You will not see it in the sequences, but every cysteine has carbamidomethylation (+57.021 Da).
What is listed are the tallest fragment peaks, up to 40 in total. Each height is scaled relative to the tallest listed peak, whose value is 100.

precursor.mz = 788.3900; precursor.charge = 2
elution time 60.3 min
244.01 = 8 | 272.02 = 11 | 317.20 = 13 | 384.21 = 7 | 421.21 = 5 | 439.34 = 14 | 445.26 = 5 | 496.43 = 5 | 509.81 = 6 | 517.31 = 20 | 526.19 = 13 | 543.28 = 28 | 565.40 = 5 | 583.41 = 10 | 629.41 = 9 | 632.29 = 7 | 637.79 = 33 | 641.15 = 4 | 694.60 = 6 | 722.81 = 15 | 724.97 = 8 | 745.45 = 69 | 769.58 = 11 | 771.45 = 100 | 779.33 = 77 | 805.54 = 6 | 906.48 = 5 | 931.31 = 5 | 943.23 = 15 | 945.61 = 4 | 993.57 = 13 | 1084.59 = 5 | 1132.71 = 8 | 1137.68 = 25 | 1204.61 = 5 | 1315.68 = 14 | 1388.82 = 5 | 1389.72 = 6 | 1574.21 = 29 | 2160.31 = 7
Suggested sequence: MGLHGSSTCSLALGGK [99%]
Theoretical neutral mass: 1574.7545 Da; Precursor mass error: +6.9 ppm; Share of listed intensity explained: 53%; Bonds covered: 11 of 15; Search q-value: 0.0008; Protein: Acyl-CoA dehydrogenase (acdA2, A0A975BLY8); Location: 257-272; Protein's organism: Desulfonema magnum; Neutral mass: 1574.765 Da
Assignments:
421.21 → b4-H2O
439.34 → b4
496.43 → b5
509.81 → b10^2+
565.40 → b6-H2O
583.41 → b6
637.79 → y13^2+
694.60 → y14^2+
722.81 → y15^2+
771.45 → b8
779.33 → parent-H2O^2+
805.54 → y8
906.48 → y9
931.31 → b9
993.57 → y10
1137.68 → y12
1315.68 → b13

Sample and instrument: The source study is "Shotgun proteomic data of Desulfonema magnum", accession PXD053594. This sample is of Desulfonema magnum str. Montpellier origin. The study asks how the sulfate-reducing Desulfobacteraceae family achieves its broad substrate range, using proteogenomics of six representative species grown on many substrates. This dataset holds shotgun proteomes of Desulfonema magnum cells grown with different single organic substrates (aliphatic acids and aromatic compounds), one run per substrate here. Recorded for this sample: material: cells; medium: butyrate; extract: whole-cell lysate, in-solution tryptic digest (shotgun). The peptides come from proteins digested with trypsin. Which instrument? Bruker Daltonics amaZon series. MS2 resolution: low (0.5 m/z tolerance).